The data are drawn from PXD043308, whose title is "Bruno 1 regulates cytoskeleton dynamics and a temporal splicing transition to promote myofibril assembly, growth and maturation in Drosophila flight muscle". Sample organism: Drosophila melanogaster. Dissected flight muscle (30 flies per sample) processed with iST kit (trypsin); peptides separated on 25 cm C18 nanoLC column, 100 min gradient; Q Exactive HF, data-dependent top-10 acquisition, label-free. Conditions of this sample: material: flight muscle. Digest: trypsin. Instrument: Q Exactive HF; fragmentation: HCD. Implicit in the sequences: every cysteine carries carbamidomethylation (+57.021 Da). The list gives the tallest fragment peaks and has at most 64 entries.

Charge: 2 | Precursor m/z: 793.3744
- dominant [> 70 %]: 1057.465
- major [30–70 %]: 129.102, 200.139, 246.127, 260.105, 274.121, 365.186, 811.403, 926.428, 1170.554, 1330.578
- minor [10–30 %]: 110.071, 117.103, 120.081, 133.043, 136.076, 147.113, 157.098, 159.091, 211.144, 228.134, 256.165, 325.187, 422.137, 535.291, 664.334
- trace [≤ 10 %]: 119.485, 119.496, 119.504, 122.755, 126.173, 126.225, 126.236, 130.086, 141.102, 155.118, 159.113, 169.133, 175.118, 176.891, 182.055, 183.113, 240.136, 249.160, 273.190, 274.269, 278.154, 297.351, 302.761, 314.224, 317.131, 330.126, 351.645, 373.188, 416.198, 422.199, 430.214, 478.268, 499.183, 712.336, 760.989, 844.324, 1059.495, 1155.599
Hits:
1) GVVCIMDFEGLSMK - very high
Formula: C68H112N16O21S3; Monoisotopic mass: 1584.7350 Da; Precursor mass error: -0.5 ppm; Share of listed intensity explained: 62%; Bonds covered: 12 of 13; Residues the ladder does not order: G1-V2
Marked peaks: {"147.113": "y1 +K", "278.154": "y2 +M", "365.186": "y3 +S", "478.268": "y4 +L", "535.291": "y5 +G", "664.334": "y6 +E", "811.403": "y7 +F", "926.428": "y8 +D", "1057.465": "y9 +M", "1170.554": "y10 +I", "1330.578": "y11 +C", "157.098": "b2 +GV", "256.165": "b3 +V", "416.198": "b4 +C", "130.086": "y1-NH3", "129.102": "a2", "246.127": "int CI-CO", "260.105": "int VC", "274.121": "int CI", "373.188": "int VCI", "120.081": "immonium F", "133.043": "immonium C(cam)"}